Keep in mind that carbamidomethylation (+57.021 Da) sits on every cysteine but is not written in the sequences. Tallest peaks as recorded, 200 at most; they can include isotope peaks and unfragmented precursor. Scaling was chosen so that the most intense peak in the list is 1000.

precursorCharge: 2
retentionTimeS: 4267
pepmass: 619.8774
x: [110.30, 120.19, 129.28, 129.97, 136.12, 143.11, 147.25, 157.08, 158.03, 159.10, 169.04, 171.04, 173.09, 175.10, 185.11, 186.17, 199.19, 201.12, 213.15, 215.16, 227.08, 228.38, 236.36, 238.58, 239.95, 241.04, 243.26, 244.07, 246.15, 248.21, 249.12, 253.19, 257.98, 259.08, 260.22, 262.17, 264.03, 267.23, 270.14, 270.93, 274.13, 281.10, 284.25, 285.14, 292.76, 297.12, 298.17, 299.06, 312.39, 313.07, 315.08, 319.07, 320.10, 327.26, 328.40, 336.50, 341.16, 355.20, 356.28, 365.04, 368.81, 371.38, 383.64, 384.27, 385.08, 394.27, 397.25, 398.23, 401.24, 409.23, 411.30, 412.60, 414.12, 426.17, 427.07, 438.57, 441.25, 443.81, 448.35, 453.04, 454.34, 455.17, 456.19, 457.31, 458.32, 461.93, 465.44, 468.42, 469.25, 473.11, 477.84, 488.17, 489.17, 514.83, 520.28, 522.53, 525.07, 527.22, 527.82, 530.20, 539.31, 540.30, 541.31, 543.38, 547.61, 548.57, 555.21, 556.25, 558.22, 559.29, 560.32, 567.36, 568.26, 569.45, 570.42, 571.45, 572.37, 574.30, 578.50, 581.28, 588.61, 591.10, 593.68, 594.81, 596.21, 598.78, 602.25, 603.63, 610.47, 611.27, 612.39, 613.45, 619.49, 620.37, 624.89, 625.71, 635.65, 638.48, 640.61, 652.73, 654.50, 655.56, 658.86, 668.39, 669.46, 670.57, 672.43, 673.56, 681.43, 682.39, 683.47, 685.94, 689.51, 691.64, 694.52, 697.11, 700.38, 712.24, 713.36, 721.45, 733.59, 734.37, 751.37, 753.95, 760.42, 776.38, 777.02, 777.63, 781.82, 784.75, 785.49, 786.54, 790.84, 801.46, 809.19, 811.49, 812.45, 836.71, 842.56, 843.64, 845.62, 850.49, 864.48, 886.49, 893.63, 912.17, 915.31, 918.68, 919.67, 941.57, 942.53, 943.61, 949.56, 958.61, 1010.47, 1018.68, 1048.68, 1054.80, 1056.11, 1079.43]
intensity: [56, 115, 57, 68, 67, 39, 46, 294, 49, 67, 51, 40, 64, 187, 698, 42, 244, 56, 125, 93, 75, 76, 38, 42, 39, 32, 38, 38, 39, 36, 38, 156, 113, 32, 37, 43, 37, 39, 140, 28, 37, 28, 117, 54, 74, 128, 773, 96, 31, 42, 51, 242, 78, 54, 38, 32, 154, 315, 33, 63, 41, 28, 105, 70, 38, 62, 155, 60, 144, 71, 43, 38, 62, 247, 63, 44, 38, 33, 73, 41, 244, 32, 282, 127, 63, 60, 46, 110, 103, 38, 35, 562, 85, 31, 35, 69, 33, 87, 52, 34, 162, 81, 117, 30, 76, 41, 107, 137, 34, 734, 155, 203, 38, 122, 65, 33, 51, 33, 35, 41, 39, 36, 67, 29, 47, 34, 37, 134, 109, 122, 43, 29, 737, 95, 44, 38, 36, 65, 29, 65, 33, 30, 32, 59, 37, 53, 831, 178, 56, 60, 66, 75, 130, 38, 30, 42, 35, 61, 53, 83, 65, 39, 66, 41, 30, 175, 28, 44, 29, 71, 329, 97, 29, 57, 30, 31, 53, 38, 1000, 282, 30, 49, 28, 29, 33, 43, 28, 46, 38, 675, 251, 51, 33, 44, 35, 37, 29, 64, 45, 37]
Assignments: 175.10 [y1+]; 401.24 [y3+]; 488.17 [y4+]; 559.29 [y5+]; 672.43 [y6+]; 785.49 [y7+]; 842.56 [y8+]; 941.57 [y9+]; 185.11 [b2+]; 298.17 [b3+]; 397.25 [b4+]; 454.34 [b5+]; 567.36 [b6+]; 541.31 [y5-H2O+]; 270.14 [a3+]; 157.08 [a2+ or y1-H2O+]; 455.17 [b5+ 13C]; 489.17 [y4+ 13C]; 560.32 [y5+ 13C]; 568.26 [b6+ 13C]; 673.56 [y6+ 13C]; 786.54 [y7+ 13C]; 843.64 [y8+ 13C]; 942.53 [y9+ 13C]
Proposed peptides:
#1 ALIVGLIASPER (confident, 99%)
Elemental formula: C56H99N15O16
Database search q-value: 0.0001
Protein: Putative pyruvate, phosphate dikinase regulatory protein (BK022_14095, A0A1S1P4X5)
Organism: Methylorubrum extorquens
Observed mass: 1237.740 Da
Order not fixed by the main ion series: A1-L2, P10-E11

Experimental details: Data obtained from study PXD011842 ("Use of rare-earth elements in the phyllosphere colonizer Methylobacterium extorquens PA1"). Sample species: Methylorubrum extorquens PA1. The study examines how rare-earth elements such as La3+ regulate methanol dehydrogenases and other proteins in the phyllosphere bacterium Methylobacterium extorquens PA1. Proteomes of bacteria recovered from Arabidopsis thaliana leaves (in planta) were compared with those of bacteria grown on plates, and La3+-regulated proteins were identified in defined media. Experimental condition: strain: PA1; material: bacterial cells. The proteins had been digested by trypsin. Setup: Orbitrap Fusion, HCD. Fragment masses are of low resolution, good to about 0.5 m/z.